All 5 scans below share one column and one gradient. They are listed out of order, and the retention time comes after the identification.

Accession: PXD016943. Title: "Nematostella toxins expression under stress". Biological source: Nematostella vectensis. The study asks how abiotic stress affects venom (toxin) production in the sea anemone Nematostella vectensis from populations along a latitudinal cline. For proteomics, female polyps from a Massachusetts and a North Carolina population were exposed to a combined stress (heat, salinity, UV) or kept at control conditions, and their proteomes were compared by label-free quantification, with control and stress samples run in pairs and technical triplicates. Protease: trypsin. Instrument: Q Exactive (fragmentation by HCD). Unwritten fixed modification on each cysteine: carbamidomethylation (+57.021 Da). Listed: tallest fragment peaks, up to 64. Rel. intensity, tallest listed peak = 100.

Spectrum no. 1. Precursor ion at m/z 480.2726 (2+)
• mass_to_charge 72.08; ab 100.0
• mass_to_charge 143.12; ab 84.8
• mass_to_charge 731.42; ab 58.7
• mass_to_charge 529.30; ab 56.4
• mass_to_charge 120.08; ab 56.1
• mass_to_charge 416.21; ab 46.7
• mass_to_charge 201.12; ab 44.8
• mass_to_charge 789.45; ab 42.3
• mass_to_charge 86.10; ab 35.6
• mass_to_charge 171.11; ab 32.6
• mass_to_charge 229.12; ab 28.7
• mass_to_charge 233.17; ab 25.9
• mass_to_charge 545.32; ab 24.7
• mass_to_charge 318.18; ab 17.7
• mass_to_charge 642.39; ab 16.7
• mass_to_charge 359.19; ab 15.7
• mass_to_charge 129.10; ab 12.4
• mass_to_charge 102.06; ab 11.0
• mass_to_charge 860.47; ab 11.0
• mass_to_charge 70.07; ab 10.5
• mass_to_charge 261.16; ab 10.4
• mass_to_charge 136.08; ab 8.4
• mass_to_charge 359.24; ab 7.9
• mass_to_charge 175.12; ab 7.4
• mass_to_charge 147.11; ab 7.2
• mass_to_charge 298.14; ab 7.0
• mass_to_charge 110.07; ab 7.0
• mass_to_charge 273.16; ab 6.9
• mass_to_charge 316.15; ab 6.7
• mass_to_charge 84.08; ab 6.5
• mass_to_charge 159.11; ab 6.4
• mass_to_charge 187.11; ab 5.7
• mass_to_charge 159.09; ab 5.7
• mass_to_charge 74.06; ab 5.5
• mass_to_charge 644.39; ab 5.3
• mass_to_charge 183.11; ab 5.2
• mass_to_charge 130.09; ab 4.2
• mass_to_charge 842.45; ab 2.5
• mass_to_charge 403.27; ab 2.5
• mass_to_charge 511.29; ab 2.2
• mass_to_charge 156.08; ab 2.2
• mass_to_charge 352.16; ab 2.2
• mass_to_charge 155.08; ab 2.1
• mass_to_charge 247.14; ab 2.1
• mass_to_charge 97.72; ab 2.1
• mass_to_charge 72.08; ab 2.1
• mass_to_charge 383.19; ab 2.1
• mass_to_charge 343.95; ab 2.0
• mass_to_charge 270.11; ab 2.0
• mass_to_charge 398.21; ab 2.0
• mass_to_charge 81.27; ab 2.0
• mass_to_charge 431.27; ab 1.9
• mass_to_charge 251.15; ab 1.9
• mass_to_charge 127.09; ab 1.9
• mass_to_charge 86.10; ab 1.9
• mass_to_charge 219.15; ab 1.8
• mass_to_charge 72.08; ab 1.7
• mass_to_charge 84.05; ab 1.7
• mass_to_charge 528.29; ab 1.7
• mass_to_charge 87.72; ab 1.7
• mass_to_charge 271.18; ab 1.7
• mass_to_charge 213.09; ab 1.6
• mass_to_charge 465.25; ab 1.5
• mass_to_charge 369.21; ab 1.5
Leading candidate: VESVWALR, firm, 99%
Fragment matches:
| m/z | ion |
|---|---|
| 72.08 | Imm-V |
| 84.05 | Imm-E-H2O |
| 86.10 | Imm-L/I |
| 102.06 | Imm-E |
| 159.09 | Imm-W |
| 175.12 | y1 |
| 201.12 | a2 |
| 229.12 | b2 |
| 271.18 | y2-NH3 |
| 273.16 | y4^2 |
| 298.14 | b3-H2O |
| 316.15 | b3 |
| 359.24 | y3 |
| 528.29 | y4-NH3 |
| 545.32 | y4 |
| 644.39 | y5 |
| 731.42 | y6 |
| 842.45 | y7-H2O |
| 860.47 | y7 |
Further peaks fit a co-eluting peptide: AVFIIGPDK (2+), giving y1 147.11, b2 171.11, b3 318.18, y3 359.19, y4 416.21, y5 529.30, y6 642.39, y7 789.45
Recorded at 82.4 min

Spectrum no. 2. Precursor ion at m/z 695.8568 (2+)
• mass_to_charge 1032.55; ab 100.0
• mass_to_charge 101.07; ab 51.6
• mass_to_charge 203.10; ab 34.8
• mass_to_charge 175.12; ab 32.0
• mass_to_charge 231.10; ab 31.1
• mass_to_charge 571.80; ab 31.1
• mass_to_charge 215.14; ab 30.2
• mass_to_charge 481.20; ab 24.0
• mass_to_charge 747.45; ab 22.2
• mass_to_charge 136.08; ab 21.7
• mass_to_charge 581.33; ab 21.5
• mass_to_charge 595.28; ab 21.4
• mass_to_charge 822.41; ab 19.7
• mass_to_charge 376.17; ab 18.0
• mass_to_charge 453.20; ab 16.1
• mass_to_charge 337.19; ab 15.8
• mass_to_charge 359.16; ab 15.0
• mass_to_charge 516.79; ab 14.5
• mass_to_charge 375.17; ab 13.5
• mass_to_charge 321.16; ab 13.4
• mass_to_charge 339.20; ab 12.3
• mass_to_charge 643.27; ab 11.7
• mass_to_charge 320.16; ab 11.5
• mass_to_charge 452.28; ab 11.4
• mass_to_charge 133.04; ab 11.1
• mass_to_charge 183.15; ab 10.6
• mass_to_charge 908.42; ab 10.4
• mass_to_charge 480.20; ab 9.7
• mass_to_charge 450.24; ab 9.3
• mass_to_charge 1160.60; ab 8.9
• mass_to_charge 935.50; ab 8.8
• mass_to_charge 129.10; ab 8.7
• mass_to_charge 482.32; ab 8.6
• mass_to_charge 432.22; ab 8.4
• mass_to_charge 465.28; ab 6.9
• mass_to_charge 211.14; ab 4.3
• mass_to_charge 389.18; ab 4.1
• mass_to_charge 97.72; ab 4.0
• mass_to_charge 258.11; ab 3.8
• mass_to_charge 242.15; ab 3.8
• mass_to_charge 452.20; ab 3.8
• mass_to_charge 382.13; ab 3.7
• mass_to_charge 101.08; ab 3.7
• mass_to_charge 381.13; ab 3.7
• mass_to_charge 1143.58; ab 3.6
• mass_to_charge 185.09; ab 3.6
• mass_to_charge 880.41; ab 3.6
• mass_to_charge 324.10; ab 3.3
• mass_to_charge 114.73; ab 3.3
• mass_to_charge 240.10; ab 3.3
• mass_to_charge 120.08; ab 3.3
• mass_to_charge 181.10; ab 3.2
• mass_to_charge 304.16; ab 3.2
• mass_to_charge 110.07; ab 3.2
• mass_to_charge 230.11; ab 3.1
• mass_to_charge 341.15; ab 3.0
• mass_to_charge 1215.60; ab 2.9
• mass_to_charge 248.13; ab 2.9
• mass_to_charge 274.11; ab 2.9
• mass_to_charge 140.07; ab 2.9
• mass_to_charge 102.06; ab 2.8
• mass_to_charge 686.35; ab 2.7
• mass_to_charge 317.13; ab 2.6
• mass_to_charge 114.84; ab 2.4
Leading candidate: TEQPLQVYQER, firm, 99%
Fragment matches:
| m/z | ion |
|---|---|
| 101.07 | Imm-Q |
| 102.06 | Imm-E |
| 136.08 | Imm-Y |
| 175.12 | y1 |
| 183.15 | int. PL-CO |
| 203.10 | a2 |
| 211.14 | int. PL |
| 230.11 | int. EQ-CO |
| 231.10 | b2 |
| 240.10 | int. EQ-H2O |
| 242.15 | int. LQ |
| 258.11 | int. EQ |
| 304.16 | y2 |
| 339.20 | int. QPL |
| 341.15 | b3-H2O |
| 359.16 | b3 |
| 432.22 | y3 |
| 571.80 | y9-H2O^2 |
| 595.28 | y4 |
| 822.41 | y6 |
| 935.50 | y7 |
| 1032.55 | y8 |
| 1143.58 | y9-NH3 |
| 1160.60 | y9 |
Recorded at 60.2 min

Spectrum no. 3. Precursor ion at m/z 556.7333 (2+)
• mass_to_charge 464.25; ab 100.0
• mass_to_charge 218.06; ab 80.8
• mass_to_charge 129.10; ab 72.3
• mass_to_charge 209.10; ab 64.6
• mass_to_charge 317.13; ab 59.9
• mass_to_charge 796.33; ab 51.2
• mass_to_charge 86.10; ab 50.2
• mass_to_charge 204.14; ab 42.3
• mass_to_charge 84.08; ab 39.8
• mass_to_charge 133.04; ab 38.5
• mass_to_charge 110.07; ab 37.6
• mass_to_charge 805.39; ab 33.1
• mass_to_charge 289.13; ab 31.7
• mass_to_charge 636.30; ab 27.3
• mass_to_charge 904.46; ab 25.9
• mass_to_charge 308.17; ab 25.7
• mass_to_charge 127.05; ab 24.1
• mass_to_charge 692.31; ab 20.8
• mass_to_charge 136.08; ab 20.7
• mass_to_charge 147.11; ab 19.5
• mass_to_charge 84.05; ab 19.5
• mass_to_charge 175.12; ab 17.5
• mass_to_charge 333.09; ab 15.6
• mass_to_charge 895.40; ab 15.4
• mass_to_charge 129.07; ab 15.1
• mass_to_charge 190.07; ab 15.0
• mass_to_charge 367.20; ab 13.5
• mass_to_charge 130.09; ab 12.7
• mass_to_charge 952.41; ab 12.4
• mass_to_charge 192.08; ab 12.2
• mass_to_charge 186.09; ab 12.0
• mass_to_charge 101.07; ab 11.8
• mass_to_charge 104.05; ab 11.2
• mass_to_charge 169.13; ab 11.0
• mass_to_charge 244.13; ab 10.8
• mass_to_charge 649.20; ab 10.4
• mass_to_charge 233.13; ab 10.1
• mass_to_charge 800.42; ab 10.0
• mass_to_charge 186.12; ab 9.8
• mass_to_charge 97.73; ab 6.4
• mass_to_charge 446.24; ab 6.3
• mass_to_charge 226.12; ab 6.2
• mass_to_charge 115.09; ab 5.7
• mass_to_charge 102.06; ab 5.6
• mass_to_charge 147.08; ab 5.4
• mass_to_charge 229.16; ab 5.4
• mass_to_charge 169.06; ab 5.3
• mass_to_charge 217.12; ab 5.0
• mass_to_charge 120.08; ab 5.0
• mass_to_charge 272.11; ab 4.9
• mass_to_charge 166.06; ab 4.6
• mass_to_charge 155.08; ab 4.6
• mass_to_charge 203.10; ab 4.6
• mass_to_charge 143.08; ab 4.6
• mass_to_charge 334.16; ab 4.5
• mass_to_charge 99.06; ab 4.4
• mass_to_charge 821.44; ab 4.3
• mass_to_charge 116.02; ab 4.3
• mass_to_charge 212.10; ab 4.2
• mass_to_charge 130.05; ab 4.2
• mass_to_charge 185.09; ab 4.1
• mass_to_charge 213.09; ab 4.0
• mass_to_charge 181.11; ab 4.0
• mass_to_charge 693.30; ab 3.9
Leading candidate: CGVCGDPYGK, firm, 99%
Fragment matches:
| m/z | ion |
|---|---|
| 84.08 | Imm-K-NH3 |
| 129.10 | y1-H2O |
| 130.09 | y1-NH3 |
| 133.04 | a1 |
| 136.08 | Imm-Y |
| 147.11 | y1 |
| 185.09 | int. DP-CO |
| 186.12 | y2-H2O |
| 190.07 | a2 |
| 204.14 | y2 |
| 213.09 | int. DP |
| 218.06 | b2 |
| 289.13 | a3 |
| 317.13 | b3 |
| 333.09 | int. CGD |
| 367.20 | y3 |
| 446.24 | y4-H2O |
| 464.25 | y4 |
| 636.30 | y6 |
| 649.20 | b6 |
| 796.33 | y7 |
| 895.40 | y8 |
Recorded at 39.9 min

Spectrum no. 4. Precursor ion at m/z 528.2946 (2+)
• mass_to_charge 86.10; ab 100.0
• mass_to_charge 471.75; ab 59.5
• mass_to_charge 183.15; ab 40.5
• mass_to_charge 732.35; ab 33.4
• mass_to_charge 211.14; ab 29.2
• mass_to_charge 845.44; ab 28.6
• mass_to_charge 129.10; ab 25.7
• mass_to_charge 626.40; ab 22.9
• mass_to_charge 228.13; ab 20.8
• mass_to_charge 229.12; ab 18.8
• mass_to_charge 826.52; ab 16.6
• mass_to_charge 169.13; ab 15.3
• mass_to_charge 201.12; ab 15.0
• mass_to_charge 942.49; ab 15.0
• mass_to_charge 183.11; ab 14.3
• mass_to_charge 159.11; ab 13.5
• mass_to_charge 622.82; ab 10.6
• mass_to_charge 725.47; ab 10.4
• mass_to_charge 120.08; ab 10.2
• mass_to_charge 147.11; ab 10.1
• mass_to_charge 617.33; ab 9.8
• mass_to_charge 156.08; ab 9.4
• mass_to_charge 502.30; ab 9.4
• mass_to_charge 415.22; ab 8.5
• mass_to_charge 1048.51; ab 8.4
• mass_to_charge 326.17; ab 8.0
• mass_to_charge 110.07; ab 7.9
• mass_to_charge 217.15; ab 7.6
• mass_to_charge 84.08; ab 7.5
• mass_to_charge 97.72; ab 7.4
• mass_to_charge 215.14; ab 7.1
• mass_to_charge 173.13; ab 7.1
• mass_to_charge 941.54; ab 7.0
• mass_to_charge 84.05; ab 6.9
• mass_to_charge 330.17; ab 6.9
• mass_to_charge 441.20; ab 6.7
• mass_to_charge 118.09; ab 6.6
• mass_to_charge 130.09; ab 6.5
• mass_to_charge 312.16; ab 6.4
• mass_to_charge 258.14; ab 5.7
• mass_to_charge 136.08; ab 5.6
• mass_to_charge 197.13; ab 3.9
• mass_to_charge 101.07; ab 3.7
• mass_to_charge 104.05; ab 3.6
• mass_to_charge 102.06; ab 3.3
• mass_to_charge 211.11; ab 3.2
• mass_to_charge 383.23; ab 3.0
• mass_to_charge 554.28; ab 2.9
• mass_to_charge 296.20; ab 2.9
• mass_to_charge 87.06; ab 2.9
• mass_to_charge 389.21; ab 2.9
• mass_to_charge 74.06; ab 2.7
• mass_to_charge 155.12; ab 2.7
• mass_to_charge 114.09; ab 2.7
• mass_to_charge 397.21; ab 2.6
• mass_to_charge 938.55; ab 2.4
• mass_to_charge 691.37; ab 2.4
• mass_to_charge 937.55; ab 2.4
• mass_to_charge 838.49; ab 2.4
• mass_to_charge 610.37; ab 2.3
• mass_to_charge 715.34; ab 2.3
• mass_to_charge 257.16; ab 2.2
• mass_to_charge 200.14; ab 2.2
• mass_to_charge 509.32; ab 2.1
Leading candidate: LPLDDLNQK, firm, 99%
Fragment matches:
| m/z | ion |
|---|---|
| 84.05 | Imm-Q-NH3 |
| 84.08 | Imm-K-NH3 |
| 86.10 | Imm-L/I |
| 87.06 | Imm-N |
| 101.07 | Imm-Q |
| 129.10 | y1-H2O |
| 130.09 | y1-NH3 |
| 147.11 | y1 |
| 183.15 | a2 |
| 200.14 | int. LN-CO |
| 201.12 | int. LD-CO |
| 211.14 | b2 |
| 228.13 | int. LN |
| 229.12 | int. LD |
| 257.16 | y2-H2O |
| 258.14 | y2-NH3 |
| 326.17 | int. PLD |
| 389.21 | y3 |
| 441.20 | int. PLDD |
| 471.75 | y8^2 |
| 502.30 | y4 |
| 554.28 | b5 |
| 617.33 | y5 |
| 732.35 | y6 |
| 845.44 | y7 |
| 942.49 | y8 |
Recorded at 69.8 min

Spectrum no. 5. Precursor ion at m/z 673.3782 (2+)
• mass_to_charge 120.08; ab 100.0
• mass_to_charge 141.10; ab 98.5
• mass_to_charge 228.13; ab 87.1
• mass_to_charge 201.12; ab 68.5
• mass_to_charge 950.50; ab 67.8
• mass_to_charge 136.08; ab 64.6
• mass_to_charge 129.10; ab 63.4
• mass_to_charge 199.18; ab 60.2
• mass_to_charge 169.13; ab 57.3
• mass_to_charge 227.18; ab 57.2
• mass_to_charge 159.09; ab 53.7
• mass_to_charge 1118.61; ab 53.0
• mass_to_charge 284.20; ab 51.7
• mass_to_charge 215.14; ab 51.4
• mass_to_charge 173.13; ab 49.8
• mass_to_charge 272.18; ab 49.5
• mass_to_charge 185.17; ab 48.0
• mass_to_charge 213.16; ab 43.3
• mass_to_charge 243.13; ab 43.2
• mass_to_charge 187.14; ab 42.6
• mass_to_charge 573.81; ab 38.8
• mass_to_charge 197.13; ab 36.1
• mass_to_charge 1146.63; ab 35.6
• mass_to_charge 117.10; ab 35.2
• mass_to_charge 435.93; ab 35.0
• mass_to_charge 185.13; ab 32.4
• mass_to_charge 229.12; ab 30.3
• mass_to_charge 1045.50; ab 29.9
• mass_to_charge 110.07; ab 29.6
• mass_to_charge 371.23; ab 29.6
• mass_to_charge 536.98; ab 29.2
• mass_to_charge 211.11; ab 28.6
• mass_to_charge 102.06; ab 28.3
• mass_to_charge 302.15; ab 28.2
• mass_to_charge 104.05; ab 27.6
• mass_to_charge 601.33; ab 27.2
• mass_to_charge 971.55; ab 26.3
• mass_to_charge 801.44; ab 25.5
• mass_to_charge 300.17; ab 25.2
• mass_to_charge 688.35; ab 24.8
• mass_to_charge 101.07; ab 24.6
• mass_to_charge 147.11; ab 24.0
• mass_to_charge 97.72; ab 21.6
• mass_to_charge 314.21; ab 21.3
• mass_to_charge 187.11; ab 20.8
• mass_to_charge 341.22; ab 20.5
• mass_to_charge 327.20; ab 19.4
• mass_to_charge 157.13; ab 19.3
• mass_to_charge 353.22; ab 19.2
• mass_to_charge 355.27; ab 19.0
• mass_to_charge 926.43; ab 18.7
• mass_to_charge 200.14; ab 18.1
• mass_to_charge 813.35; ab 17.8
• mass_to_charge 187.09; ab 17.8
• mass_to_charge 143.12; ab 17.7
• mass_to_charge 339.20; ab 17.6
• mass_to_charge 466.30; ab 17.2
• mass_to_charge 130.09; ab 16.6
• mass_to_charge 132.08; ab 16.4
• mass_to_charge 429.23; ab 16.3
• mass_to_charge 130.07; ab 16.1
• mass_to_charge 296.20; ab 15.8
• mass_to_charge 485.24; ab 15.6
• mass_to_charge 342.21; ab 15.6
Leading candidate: VQFGILSPDEIK, firm, 99%
Fragment matches:
| m/z | ion |
|---|---|
| 101.07 | Imm-Q |
| 102.06 | Imm-E |
| 120.08 | Imm-F |
| 129.10 | y1-H2O |
| 130.09 | y1-NH3 |
| 147.11 | y1 |
| 200.14 | a2 |
| 211.11 | b2-NH3 |
| 228.13 | b2 |
| 284.20 | int. GIL |
| 296.20 | int. ILS-H2O |
| 314.21 | int. ILS |
| 371.23 | y3-H2O |
| 601.33 | y5 |
| 688.35 | y6 |
| 801.44 | y7 |
| 971.55 | y9 |
| 1118.61 | y10 |
Recorded at 104.7 min